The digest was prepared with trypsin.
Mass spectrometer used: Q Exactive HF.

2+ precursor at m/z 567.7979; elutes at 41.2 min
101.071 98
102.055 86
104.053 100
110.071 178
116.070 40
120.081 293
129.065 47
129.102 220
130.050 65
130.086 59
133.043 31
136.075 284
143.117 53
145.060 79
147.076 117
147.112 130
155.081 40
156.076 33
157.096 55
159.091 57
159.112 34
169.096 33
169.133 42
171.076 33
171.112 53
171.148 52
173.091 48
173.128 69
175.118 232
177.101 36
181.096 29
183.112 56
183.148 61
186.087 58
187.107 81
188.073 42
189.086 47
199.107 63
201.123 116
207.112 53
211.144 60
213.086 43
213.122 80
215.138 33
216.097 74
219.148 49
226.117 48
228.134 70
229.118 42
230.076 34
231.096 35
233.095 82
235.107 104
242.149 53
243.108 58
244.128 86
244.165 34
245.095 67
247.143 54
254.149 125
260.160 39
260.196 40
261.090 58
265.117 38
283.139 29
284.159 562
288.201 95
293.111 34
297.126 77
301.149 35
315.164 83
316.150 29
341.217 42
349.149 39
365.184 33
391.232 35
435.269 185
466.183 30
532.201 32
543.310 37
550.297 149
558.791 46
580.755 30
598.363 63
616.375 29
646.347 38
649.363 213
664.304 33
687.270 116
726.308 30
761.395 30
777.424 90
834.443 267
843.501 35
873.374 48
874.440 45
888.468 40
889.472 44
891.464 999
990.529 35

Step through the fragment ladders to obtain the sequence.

Charge 2+ and m/z 567.7979 put the neutral mass of the precursor at 1133.581 Da.

Beginning at water plus a proton (19.018), read the y ions from the C-terminus:
y1 175.118: +156.100 = R
y2 288.201: +113.083 = L/I
y3 435.269: +147.068 = F
y4 550.297: +115.028 = D
y5 649.363: +99.066 = V
y6 777.424: +128.061 = Q
y7 834.443: +57.019 = G
y8 891.464: +57.021 = G
y9 990.529: +99.065 = V
Remaining mass between the last y ion and MH+: 144.06 = a gap that could be G + S

From a start of one proton (1.007), the b ions read from the N-terminal end:
b2 145.060: +144.053 = a gap that could be G + S
b3 244.128: +99.068 = V
b4 301.149: +57.021 = G

Combined: <gap 144.053>VGGQVDFLR. These steps give only the mass of each gap. L = Leu or Ile.

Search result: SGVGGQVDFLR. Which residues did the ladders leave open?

SG weighs 144.053, for the gap of 144.053.
The whole peptide comes to 1133.583 Da, against 1133.581 measured.

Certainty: very high
Peak identities: {"Imm-Q": 101.071, "Imm-F": 120.081, "b2": 145.060, "y1": 175.118, "b3-H2O": 226.117, "int. GGQ": 243.108, "b3": 244.128, "b4-H2O": 283.139, "y2": 288.201, "b4": 301.149, "y3": 435.269, "y4": 550.297, "precursor-H2O(2+)": 558.791, "y5": 649.363, "y6": 777.424, "y7": 834.443, "y8-NH3": 874.440, "y8": 891.464, "y9": 990.529}